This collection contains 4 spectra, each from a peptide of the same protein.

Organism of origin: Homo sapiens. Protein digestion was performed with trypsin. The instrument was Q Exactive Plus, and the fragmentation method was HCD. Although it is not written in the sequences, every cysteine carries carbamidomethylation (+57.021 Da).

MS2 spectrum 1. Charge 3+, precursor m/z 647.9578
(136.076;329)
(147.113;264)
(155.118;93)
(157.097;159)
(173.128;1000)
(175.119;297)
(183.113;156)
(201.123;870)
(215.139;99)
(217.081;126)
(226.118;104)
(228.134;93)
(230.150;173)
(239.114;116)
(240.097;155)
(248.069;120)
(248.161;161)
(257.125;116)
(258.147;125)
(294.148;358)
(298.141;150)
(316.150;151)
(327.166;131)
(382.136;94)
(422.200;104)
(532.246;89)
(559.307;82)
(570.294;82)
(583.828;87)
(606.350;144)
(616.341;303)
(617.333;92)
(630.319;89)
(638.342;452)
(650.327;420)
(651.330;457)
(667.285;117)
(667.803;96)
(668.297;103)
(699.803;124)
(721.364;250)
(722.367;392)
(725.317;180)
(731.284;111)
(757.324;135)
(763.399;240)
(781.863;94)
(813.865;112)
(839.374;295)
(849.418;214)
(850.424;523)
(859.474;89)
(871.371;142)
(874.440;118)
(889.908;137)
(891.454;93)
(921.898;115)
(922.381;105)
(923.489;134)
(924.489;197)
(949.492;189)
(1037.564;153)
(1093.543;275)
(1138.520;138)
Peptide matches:
1) VTDIDSDDHQVM(+15.99)YIM(+15.99)K (99%)
What each peak is:
  173.128 a2
  201.123 b2
  294.148 y2
  136.076 imm. Y
  839.374 y14-CH4SO²⁺
  147.113 y1
  725.317 y12-CH4SO²⁺
  230.150 y2-CH4SO
  183.113 b2-H2O
  316.150 b3
  298.141 b3-H2O
  871.371 y14²⁺
  757.324 y12²⁺
  699.803 y11²⁺
  921.898 y15²⁺
  813.865 y13²⁺
  667.803 y11-CH4SO²⁺
  781.863 y13-CH4SO²⁺
  570.294 y4

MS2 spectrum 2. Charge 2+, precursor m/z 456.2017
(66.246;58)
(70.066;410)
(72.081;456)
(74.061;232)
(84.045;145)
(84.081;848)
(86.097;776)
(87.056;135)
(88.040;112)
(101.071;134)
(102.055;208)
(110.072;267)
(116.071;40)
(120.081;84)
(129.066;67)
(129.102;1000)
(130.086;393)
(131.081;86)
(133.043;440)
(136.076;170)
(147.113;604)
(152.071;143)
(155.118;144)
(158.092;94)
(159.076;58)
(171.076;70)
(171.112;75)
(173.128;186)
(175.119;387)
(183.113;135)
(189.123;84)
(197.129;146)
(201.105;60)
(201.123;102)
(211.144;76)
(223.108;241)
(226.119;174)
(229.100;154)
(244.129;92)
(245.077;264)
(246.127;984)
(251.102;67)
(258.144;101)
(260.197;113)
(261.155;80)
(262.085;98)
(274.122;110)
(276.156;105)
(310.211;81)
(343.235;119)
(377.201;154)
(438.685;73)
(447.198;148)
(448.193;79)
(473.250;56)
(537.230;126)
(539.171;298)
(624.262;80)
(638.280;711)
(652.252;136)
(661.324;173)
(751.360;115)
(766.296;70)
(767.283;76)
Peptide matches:
1) CLTCTEK (99%)
What each peak is:
  129.102 y1-H2O
  246.127 a2
  84.081 imm. K-NH3
  86.097 imm. L/I
  638.280 y5
  147.113 y1
  133.043 a1
  130.086 y1-NH3
  74.061 imm. T
  102.055 imm. E
  377.201 y3
  447.198 precursor-H2O²⁺
  84.045 imm. E-H2O
  537.230 y4
  751.360 y6
  274.122 b2
  276.156 y2
  258.144 y2-H2O

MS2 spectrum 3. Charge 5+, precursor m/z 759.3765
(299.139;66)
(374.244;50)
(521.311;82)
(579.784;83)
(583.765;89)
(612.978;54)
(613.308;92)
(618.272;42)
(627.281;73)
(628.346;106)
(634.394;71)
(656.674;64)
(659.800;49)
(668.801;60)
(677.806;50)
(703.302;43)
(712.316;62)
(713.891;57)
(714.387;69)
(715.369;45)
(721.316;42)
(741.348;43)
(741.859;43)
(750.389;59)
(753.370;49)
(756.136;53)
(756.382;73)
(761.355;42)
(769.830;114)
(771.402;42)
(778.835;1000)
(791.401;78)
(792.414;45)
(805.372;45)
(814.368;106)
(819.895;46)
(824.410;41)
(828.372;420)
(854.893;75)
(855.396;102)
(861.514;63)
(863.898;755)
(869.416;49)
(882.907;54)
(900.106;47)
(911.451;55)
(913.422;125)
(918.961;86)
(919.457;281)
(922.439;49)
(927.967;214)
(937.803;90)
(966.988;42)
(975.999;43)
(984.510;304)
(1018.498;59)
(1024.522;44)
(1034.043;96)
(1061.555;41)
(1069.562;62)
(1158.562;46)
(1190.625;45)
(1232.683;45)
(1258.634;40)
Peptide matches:
1) GLLHYAHDGSDSTSDVAVLQANDGHSFHNILFQVK (99%)
What each peak is:
  778.835 b15²⁺
  863.898 b17²⁺
  828.372 b16²⁺
  984.510 y17²⁺
  919.457 y16-NH3²⁺
  927.967 y16²⁺
  913.422 b18²⁺
  769.830 b15-H2O²⁺
  855.396 b17-H2O²⁺ M+1
  1034.043 y18²⁺
  583.765 b11²⁺
  918.961 y16-H2O²⁺
  521.311 y4
  854.893 b17-H2O²⁺
  627.281 b12²⁺
  634.394 y5
  714.387 y12²⁺ M+1
  656.674 y17³⁺
  861.514 y7
  712.316 b14-H2O²⁺
  1069.562 y19²⁺
  668.801 b13-H2O²⁺
  713.891 y12²⁺
  677.806 b13²⁺
  374.244 y3
  819.895 y14-NH3²⁺
  792.414 b7
  1232.683 y10
  975.999 y17-NH3²⁺
  771.402 y13²⁺
  721.316 b14²⁺
  618.272 b12-H2O²⁺

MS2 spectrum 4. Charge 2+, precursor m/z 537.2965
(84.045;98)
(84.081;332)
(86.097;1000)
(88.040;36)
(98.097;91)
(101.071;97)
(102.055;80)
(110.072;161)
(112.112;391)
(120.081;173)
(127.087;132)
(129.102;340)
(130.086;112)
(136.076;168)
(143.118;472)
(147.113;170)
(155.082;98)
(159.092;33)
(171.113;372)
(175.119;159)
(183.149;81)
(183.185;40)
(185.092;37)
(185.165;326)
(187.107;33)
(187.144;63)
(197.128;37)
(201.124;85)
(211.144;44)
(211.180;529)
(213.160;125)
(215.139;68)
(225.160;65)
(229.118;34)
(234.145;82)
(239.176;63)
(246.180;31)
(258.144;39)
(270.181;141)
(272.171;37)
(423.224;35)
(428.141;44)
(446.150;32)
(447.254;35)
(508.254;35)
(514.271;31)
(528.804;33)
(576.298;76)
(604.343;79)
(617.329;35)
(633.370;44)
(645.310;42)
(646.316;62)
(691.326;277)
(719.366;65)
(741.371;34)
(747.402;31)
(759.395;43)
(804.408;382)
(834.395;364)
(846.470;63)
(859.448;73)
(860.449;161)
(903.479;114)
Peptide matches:
1) GLVLDENSVK (99%)
What each peak is:
  86.097 imm. L/I
  143.118 a2
  804.408 y7
  171.113 b2
  129.102 y1-H2O
  84.081 imm. K-NH3
  691.326 y6
  147.113 y1
  270.181 b3
  903.479 y8
  130.086 y1-NH3
  84.045 imm. E-H2O
  102.055 imm. E
  576.298 y5
  88.040 imm. D
  447.254 y4
  741.371 b7
  446.150 int. DENS
  246.180 y2

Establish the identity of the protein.
Extracellular matrix organizing protein FRAS1 (FRAS1, Q86XX4).